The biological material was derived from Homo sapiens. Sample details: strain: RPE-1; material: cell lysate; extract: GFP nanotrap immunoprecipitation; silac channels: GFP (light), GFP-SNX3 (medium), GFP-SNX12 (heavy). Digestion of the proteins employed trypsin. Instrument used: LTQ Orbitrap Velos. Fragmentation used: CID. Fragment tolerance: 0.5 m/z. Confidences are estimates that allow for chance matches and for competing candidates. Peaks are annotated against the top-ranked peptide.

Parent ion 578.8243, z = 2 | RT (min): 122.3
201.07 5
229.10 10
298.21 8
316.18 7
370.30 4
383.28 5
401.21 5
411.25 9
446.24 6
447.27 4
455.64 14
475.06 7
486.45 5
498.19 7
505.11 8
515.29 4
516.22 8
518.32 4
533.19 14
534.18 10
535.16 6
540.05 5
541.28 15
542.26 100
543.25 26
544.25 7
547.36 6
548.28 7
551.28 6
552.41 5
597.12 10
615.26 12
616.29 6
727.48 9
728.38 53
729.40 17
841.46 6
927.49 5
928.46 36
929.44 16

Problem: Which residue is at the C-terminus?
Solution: Arginine, written R.

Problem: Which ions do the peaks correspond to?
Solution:
  542.26 y4
  728.38 y5 +W
  841.46 y6 +L
  928.46 y7 +S
  229.10 b2 +VE
  316.18 b3 +S
  615.26 b5 +LW
  455.64 y7-H2O²⁺
  298.21 b3-H2O
  411.25 b4-H2O
  597.12 b5-H2O
  201.07 a2
  401.21 a4
  543.25 y4 iso1
  616.29 b5 iso1
  729.40 y5 iso1
  929.44 y7 iso1

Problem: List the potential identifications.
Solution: VESLWPIFR(+10) [0.99]

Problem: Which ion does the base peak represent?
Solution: The identity of the m/z 542.26 peak is y4: the last 4 residues (PIFR), charge 1+.

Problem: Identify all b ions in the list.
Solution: b2, b3 and b5.

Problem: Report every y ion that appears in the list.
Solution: y4, y5, y6 and y7.

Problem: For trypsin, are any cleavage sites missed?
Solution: No missed sites.